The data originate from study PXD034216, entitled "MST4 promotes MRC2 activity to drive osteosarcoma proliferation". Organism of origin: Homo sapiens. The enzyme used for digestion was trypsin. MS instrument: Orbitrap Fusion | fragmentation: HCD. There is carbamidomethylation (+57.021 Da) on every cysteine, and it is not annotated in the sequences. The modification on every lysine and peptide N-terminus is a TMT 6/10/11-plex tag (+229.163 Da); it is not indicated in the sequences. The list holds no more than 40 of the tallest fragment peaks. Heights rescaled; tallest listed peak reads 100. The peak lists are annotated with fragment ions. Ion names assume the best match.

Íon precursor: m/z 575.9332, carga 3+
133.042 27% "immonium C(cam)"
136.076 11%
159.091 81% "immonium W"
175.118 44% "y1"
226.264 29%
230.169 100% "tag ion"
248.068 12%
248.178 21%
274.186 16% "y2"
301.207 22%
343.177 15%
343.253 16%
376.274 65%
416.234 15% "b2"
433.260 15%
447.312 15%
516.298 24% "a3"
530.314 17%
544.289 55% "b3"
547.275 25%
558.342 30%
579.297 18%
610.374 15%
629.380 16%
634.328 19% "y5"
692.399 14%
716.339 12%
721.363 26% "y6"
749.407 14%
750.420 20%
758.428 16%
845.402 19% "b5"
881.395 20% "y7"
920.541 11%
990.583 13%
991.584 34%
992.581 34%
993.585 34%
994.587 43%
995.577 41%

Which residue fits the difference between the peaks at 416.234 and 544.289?
The separation is 128.055, consistent with glutamine (Q) at residue mass 128.059.

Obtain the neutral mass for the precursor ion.
Mass (neutral) 1724.778 Da, computed as (m/z − 1.00728) × 3.

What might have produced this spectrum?
EGQWDCSSCLVR, 99%

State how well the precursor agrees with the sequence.
The calculated value is m/z 575.9344, and the resulting error is -2.1 ppm.

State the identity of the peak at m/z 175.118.
mz=175.118; ion=y1; description=the last residue (R), charge 1+

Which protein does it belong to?
E3 SUMO-protein ligase RanBP2 (RANBP2, P49792), residues 1544 to 1555.